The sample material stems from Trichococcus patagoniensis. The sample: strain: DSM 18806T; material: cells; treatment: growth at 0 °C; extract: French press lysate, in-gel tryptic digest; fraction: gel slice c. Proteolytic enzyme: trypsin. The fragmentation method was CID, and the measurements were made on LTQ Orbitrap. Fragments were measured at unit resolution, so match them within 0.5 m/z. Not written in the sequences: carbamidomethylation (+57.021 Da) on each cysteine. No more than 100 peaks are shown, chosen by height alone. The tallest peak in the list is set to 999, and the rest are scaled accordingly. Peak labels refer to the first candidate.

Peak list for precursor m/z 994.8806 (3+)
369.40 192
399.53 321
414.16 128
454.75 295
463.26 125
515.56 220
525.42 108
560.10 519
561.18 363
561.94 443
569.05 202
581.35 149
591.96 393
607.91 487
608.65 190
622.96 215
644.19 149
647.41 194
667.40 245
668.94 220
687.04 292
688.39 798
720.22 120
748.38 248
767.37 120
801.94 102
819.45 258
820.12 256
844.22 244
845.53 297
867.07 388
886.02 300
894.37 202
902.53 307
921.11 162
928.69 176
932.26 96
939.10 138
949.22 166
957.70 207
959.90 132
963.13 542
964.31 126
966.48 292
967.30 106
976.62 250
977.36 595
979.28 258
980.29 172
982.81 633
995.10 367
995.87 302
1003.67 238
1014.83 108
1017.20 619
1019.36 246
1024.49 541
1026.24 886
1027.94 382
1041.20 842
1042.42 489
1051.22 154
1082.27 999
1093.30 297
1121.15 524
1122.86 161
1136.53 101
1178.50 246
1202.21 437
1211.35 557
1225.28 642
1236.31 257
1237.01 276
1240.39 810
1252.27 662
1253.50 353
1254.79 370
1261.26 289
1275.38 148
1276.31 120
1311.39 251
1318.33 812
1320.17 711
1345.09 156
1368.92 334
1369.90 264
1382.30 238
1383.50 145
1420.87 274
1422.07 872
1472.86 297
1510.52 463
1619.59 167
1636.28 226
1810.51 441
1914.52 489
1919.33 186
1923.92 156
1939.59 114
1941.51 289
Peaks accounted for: y6 at 560.10 | y7 +Q at 688.39 | y9 +LM at 932.26 | y21²⁺ at 1027.94 | y25²⁺ at 1211.35 | y27²⁺ +LT at 1318.33 | b21²⁺ at 1026.24 | b22²⁺ +L at 1082.27 | b25²⁺ +MQG at 1240.39 | b28²⁺ +AAD at 1368.92 | b21-H2O²⁺ at 1017.20 | y8 or b17²⁺ at 819.45
Best candidate: FTVLTPVGLLPIAVSGADIDALMQGAADAR
Confidence in the match: 90%
Competing matches: none
Formula: C133H220N34O41S | Mass error: +10.2 ppm | Matched intensity: 22% | Cleavages seen: 9 of 29 | Protein: Glucose-6-phosphate isomerase (pgi, A0A2T5IJ61) | Position in protein: 208-237 | Taxon: Trichococcus patagoniensis | Precursor neutral mass: 2981.620 Da